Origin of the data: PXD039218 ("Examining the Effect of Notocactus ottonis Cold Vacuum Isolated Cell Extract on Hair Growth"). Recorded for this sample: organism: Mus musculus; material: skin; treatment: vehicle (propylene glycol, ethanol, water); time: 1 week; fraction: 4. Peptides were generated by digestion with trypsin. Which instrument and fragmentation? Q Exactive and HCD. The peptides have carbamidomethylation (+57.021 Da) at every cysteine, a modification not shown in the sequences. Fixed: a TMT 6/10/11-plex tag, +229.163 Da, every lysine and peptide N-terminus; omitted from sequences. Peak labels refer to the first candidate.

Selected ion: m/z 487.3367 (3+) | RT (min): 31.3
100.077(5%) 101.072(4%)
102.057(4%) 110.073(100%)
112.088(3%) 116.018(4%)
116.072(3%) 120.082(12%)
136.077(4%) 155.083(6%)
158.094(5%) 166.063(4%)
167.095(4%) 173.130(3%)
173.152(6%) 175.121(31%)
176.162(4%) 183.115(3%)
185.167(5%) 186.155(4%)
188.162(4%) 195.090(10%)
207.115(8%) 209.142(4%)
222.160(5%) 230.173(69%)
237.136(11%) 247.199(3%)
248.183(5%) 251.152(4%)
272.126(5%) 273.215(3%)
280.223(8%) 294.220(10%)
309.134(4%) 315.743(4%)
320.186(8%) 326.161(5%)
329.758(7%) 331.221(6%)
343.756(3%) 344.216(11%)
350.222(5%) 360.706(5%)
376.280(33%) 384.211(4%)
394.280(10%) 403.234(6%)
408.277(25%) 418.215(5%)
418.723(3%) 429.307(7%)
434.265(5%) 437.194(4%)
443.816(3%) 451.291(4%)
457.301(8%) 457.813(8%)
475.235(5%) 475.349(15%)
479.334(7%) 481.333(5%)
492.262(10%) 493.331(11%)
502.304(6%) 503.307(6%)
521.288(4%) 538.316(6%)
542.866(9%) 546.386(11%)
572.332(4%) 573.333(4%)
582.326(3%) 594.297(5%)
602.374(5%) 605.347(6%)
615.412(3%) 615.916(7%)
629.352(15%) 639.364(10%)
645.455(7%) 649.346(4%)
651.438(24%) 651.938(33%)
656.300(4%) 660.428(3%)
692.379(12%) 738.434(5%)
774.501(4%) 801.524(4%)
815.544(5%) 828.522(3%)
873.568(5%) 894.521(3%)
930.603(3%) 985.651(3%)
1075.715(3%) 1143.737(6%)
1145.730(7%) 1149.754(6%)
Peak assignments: 102.057 [immonium E] | 230.173 [intact tag] | 294.220 [b(1)++] | 343.756 [b(2)++] | 376.280 [y(1)] | 408.277 [b(3)++] | 457.813 [b(4)++] | 475.349 [y(2)] | 481.333 [p-H2O+++] | 493.331 [b(5)++] | 542.866 [b(6)++] | 546.386 [y(3)] | 645.455 [y(4)] | 774.501 [y(5)] | 815.544 [b(3)] | 873.568 [y(6)] | 985.651 [b(5)]
Leading candidate: KVEVAVK (near certain, 99%)
Elemental formula: C59[13C]12H125N12[15N]3O16; Precursor error: +9.6 ppm; Share of listed intensity explained: 27%; Backbone bonds with an ion: 6 of 6; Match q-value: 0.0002; Protein match: Acetoacetyl-CoA synthetase (Aacs, Q9D2R0); Measured neutral mass: 1458.988 Da; Residues whose order the peaks leave open: none